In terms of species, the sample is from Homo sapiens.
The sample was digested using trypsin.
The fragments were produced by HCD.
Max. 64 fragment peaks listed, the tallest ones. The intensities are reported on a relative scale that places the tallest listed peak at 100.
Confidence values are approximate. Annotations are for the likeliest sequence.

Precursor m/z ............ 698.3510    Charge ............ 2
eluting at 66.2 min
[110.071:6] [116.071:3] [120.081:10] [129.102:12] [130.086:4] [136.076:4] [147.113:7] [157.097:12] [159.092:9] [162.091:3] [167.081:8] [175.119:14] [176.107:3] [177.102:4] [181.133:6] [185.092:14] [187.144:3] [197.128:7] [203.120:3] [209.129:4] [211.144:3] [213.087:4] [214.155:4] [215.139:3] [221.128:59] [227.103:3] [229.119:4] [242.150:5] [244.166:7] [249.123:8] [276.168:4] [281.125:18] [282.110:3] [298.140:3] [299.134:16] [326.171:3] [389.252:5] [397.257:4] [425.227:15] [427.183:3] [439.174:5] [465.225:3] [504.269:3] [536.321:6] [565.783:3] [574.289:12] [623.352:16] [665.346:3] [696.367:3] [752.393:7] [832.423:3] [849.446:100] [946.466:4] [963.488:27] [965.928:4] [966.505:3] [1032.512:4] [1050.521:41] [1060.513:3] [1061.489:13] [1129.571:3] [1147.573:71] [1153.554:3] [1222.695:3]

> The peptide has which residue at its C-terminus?
R = arginine.

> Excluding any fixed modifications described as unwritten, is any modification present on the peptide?
No, there is none to report.

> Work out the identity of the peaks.
ion	m/z
y1	175.119
y2	276.168
y3	389.252
y4	536.321
y5	623.352
y6	752.393
y7	849.446
y7^2	425.227
y8	963.488
y9	1050.521
y10	1147.573
y10^2	574.289
b2	249.123
y7-NH3	832.423
y8-NH3	946.466
y9-H2O	1032.512
y10-H2O	1129.571
y10-NH3^2	565.783
a2	221.128
int. PS-CO	157.097
int. PS-H2O	167.081
int. PS	185.092
int. IT-CO	187.144
int. IT-H2O	197.128
int. IT	215.139
int. PE	227.103
int. PSN-H2O	281.125
int. PSN	299.134
imm(F)	120.081

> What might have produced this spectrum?
TFPSNPESFITR, probability 0.99

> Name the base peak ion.
For m/z 849.446, the assignment is y7: the last 7 residues (PESFITR), charge 1+.